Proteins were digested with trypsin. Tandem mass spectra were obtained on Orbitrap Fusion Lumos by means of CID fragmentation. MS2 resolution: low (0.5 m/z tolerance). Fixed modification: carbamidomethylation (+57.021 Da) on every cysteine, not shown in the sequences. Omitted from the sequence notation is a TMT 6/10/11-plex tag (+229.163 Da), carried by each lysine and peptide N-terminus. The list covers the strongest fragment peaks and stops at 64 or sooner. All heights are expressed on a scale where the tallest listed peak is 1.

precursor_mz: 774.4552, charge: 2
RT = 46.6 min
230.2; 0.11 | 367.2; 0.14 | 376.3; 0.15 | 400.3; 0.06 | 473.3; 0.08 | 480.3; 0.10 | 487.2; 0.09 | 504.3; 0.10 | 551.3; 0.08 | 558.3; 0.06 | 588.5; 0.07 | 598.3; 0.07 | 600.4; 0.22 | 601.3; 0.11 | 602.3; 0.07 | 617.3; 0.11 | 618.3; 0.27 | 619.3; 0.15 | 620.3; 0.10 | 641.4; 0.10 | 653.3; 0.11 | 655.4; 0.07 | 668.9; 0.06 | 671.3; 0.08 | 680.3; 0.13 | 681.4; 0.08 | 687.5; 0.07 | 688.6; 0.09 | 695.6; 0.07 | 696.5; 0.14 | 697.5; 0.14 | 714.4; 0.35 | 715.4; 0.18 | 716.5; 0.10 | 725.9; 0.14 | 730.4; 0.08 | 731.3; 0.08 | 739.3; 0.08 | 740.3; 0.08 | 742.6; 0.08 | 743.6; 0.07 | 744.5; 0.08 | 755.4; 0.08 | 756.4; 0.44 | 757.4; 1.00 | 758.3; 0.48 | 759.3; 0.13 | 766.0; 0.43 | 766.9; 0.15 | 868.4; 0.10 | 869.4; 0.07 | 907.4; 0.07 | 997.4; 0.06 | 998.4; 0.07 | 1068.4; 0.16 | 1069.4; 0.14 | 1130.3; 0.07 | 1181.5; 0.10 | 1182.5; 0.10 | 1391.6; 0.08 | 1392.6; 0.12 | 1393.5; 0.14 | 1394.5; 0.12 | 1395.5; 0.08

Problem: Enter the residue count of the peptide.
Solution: 9 residues long.

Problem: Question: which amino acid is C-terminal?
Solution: Lysine, symbol K.

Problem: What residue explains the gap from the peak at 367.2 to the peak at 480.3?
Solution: Observed 113.1, residue mass 113.1, matched to leucine or isoleucine (L/I).

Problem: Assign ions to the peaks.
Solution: 376.3 = y1 +K | 504.3 = y2 +Q | 641.4 = y3 +H | 755.4 = y4 +N | 868.4 = y5 +L | 997.4 = y6 +E | 1068.4 = y7 +A | 1181.5 = y8 +L | 367.2 = b1 +H | 480.3 = b2 +L | 551.3 = b3 +A | 680.3 = b4 +E | 907.4 = b6 +LN | 487.2 = y2-NH3 | 681.4 = b4 iso1 | 869.4 = y5 iso1

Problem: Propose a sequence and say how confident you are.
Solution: HLAELNHQK
Chance of being right: 99%
Other contenders: nothing close

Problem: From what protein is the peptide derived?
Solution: Prosaposin (PSAP, P07602, Homo sapiens), residues 144 to 152; it is shared, with other genes numbering 1.

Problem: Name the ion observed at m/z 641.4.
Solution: m/z 641.4 corresponds to y3, i.e. the last 3 residues (HQK), charge 1+.